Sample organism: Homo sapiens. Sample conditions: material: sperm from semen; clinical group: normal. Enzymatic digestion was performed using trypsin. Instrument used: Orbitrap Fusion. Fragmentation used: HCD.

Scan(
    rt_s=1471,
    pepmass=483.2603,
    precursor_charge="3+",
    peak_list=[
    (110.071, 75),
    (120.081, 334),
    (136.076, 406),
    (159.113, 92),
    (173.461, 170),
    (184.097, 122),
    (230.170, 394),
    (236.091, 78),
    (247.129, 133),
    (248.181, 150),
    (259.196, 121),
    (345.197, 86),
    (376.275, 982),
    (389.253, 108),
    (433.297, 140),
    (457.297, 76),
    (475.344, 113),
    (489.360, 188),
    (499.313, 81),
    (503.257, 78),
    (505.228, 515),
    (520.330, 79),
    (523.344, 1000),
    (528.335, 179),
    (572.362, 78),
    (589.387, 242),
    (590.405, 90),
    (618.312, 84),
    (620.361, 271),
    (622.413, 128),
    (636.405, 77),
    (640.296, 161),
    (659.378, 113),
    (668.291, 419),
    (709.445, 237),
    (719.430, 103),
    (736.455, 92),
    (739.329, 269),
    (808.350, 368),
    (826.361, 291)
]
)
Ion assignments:
376.28,y1 +K[TMT6plex]
523.34,y2 +F
622.41,y3 +V
709.45,y4 +S
345.20,b1 +[TMT6plex]-D
505.23,b2 +C[Carbamidomethyl]
668.29,b3 +Y
739.33,b4 +A
826.36,b5 +S
808.35,b5-H2O
640.30,a3
120.08,Imm-F
136.08,Imm-Y
230.17,whole tag
Interpretation: [TMT6plex]-DC[Carbamidomethyl]YASVFK[TMT6plex] (confidence 99%)
Modified residues: a TMT 6/10/11-plex tag on the N-terminus, carbamidomethylation on C2 and a TMT 6/10/11-plex tag on K8
Calculated monoisotopic mass: 1446.7583 Da
Precursor mass error: +0.5 ppm
Bond coverage: 7 of 7
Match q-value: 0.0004
Taxon: Homo sapiens
Observed mass: 1446.759 Da
Residues whose order the peaks leave open: none
Likely also present: [TMT6plex]-GAVAMAETLK[TMT6plex]/3 at m/z 483.62, with b3 457.30, y2 489.36, b4 528.34, y3 590.41, b5 659.38